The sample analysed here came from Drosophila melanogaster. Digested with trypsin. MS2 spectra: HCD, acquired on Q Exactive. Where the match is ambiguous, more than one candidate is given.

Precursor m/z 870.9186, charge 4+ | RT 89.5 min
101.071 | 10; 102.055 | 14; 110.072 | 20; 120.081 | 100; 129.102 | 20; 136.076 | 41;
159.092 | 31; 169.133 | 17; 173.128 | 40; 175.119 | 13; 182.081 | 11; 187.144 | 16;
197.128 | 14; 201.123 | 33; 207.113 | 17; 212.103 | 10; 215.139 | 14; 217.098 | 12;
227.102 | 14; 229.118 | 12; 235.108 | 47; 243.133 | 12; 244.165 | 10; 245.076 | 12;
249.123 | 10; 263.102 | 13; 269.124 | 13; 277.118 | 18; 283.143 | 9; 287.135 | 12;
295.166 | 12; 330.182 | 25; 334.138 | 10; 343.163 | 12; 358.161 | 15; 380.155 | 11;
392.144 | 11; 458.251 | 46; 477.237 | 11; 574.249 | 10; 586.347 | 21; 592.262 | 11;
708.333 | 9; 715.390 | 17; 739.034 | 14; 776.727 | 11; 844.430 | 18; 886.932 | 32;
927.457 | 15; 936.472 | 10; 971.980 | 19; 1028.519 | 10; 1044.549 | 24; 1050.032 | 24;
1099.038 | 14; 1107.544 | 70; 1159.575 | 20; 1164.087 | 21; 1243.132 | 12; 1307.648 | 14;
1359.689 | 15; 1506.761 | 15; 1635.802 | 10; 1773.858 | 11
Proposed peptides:
- FSIEDFEGAGTIN[Deamidated]GVAVHEFSIDSLEEKPWR (0.99)
Mods: deamidation on N13
Calculated mass: 3479.6521 Da
Intensity explained: 80%
Bond coverage: 20 of 30
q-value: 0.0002
Species: Drosophila melanogaster
Measured neutral mass: 3479.645 Da
Residues the ladder does not order: F1-S2, I3-E4, F6-A9, G10-T11, G14-V15, S21-I22, S24-L25, P29-W30
Marked peaks:
101.071 | 10 unknown; 102.055 | 14 imm(E); 110.072 | 20 imm(H); 120.081 | 100 imm(F); 129.102 | 20 unknown; 136.076 | 41 unknown;
159.092 | 31 imm(W); 169.133 | 17 unknown; 173.128 | 40 int(SI-CO); 175.119 | 13 y1; 182.081 | 11 unknown; 187.144 | 16 int(TI-CO);
197.128 | 14 int(TI-H2O); 201.123 | 33 int(SI); 207.113 | 17 a2; 212.103 | 10 unknown; 215.139 | 14 int(TI); 217.098 | 12 b2-H2O;
227.102 | 14 unknown; 229.118 | 12 int(IN[Deamidated]); 235.108 | 47 b2; 243.133 | 12 int(IE); 244.165 | 10 unknown; 245.076 | 12 int(ED);
249.123 | 10 int(FE-CO); 263.102 | 13 int(DF); 269.124 | 13 unknown; 277.118 | 18 int(FE); 283.143 | 9 unknown; 287.135 | 12 int(GAGT);
295.166 | 12 unknown; 330.182 | 25 b3-H2O; 334.138 | 10 int(FEG); 343.163 | 12 int(N[Deamidated]GVA); 358.161 | 15 int(IED); 380.155 | 11 unknown;
392.144 | 11 int(EDF); 458.251 | 46 y3; 477.237 | 11 b4; 574.249 | 10 b5-H2O; 586.347 | 21 y4; 592.262 | 11 b5;
708.333 | 9 unknown; 715.390 | 17 y5; 739.034 | 14 unknown; 776.727 | 11 unknown; 844.430 | 18 y6; 886.932 | 32 y14 2+;
927.457 | 15 y15-H2O 2+; 936.472 | 10 y15 2+; 971.980 | 19 y16 2+; 1028.519 | 10 unknown; 1044.549 | 24 y8; 1050.032 | 24 y18 2+;
1099.038 | 14 y19-NH3 2+; 1107.544 | 70 y19 2+; 1159.575 | 20 y9; 1164.087 | 21 y20 2+; 1243.132 | 12 y22 2+; 1307.648 | 14 unknown;
1359.689 | 15 y11; 1506.761 | 15 y12; 1635.802 | 10 y13; 1773.858 | 11 unknown